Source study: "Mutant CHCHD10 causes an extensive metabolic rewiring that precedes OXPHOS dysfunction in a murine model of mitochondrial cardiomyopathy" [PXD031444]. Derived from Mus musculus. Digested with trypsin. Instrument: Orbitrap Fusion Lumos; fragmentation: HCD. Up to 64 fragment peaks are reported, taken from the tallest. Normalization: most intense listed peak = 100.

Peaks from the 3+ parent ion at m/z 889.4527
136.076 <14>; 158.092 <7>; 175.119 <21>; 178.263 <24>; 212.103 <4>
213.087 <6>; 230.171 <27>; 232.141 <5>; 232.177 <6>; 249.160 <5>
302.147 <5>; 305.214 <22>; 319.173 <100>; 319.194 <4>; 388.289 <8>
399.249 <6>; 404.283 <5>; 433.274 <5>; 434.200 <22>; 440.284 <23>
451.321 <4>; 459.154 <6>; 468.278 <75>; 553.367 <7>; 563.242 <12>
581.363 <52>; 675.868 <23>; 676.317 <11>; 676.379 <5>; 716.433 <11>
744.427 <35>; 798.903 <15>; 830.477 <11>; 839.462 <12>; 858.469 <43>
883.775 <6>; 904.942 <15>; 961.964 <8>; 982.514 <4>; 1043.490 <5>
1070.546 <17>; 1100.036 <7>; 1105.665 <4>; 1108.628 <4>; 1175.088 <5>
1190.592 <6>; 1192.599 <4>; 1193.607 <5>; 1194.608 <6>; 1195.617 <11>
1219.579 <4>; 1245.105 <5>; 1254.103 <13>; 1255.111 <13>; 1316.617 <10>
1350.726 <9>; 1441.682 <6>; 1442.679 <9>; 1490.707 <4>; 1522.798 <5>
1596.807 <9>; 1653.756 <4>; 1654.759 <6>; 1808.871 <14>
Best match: [+304.2071]-YLYNPDMDNQK[+304.2071]LEDSGR
Certainty: 99%
Modified residues: a TMTpro tag on the N-terminus and a TMTpro tag on K11
Chemical formula: C103[13C]14H182N26[15N]4O38S
Calculated monoisotopic mass: 2665.3303 Da
Precursor mass error: +2.2 ppm
Share of listed intensity explained: 72%
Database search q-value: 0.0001
From protein: Ecto-ADP-ribosyltransferase 3 (Art3, Q8R2G4)
Position in protein: 277-293
Taxon: Mus musculus
Neutral mass: 2665.336 Da
Stretches of unproven order: P5-D6, M7-D8, N9-Q10, K11-L12
Assigned peaks: immonium Y = 136.08, y1-NH3 = 158.09, y1 = 175.12, int(NP) = 212.10, int(PD) = 213.09, y2 = 232.14, y3-NH3 = 302.15, cleaved tag = 305.21, y3 = 319.17, y4 = 434.20, a1 = 440.28, int(PDMD) = 459.15, b1 = 468.28, a2 = 553.37, y5 = 563.24, b2 = 581.36, y9 2+ = 675.87, a3 = 716.43, b3 = 744.43, y11 2+ = 798.90, a4 = 830.48, b4 = 858.47, prec-NH3 3+ = 883.78, y13 2+ = 904.94, y14 2+ = 961.96, y15 2+ = 1043.49, b6 = 1070.55, y16 2+ = 1100.04, y7 = 1108.63, b8 = 1316.62, y9 = 1350.73, y11 = 1596.81, y13 = 1808.87